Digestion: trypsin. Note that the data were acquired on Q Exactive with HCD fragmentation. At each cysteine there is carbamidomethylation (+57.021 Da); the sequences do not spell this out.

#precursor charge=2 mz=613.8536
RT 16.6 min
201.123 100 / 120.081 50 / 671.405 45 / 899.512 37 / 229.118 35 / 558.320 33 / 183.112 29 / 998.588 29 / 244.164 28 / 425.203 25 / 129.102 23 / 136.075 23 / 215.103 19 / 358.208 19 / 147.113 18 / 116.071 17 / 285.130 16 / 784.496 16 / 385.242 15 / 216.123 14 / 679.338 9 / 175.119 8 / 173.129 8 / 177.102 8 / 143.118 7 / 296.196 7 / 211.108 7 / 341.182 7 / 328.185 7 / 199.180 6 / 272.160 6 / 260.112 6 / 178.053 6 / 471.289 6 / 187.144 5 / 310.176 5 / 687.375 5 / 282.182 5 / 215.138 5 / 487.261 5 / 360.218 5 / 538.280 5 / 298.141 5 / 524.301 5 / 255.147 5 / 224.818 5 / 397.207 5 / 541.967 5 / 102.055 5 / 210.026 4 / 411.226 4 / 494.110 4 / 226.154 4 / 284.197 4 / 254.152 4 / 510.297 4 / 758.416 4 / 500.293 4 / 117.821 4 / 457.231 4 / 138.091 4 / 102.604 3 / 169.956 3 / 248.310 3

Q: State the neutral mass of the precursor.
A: First m/z − 1.00728, then × 2: 1225.693 Da.

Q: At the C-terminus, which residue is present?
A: Lysine, K.

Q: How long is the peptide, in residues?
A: Residues: 11.

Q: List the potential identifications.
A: EVVDILSLNPK
Reliability: 99%

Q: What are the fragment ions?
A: 147.113 (y1) | 244.164 (y2) | 358.208 (y3) | 471.289 (y4) | 558.320 (y5) | 671.405 (y6) | 784.496 (y7) | 899.512 (y8) | 998.588 (y9) | 229.118 (b2) | 328.185 (b3) | 129.102 (y1-H2O) | 226.154 (y2-H2O) | 341.182 (y3-NH3) | 211.108 (b2-H2O) | 310.176 (b3-H2O) | 425.203 (b4-H2O) | 538.280 (b5-H2O) | 102.055 (a1) | 201.123 (a2) | 215.103 (int. VD)

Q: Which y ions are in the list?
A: y1, y2, y3, y4, y5, y6, y7, y8 and y9.

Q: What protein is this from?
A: Transmembrane protein (DDB_G0289707, Q54H47, Dictyostelium discoideum), residues 219 to 229.

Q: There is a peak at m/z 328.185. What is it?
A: m/z: 328.185 | Ion: b3 | Description: the first 3 residues (EVV), charge 1+